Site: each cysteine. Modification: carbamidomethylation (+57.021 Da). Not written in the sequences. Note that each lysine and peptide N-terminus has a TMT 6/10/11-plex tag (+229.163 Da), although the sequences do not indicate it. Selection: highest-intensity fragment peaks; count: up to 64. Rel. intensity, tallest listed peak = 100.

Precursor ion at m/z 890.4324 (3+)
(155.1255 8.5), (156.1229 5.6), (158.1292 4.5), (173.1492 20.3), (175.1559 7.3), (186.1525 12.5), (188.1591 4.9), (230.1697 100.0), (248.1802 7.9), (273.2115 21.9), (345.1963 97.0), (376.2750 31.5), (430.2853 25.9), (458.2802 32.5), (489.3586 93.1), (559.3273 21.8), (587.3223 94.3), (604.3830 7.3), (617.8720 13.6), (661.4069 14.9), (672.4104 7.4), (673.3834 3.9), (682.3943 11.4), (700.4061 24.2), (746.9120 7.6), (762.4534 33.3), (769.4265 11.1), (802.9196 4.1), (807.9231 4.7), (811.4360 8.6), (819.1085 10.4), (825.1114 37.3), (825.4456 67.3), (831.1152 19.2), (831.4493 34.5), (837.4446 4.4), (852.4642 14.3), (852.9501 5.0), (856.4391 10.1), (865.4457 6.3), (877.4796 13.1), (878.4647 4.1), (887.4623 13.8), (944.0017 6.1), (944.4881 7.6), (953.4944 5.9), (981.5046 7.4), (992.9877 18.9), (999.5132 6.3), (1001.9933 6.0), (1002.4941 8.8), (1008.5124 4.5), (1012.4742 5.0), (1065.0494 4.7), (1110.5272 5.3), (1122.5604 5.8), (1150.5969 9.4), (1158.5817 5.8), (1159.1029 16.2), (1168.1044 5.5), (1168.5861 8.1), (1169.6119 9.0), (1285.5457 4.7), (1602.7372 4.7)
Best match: DIEIS(ph)T(ph)EEEKDTGDLK, 99%
Precursor error: +0.4 ppm | Matched intensity: 60% | Cleavages seen: 14 of 15 | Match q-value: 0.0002 | Organism: Homo sapiens
Fragment assignments:
230.1697	intact tag
345.1963	b1+
376.2750	y1+
430.2853	a2+
458.2802	b2+
489.3586	y2+
559.3273	a3+
587.3223	b3+
604.3830	y3+
617.8720	y7++
661.4069	y4+
672.4104	a4+
673.3834	y8-H2O++
682.3943	y8++
700.4061	b4+
746.9120	y9++
762.4534	y5+
769.4265	b5-H3PO4+
802.9196	y10-NH3++
811.4360	y10++
852.9501	y11-H3PO4++
877.4796	y6+
992.9877	y13-H3PO4++

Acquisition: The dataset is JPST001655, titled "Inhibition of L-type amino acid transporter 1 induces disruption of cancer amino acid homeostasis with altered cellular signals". The analysed material came from Homo sapiens. Digested with trypsin. The measurements were made on Q Exactive.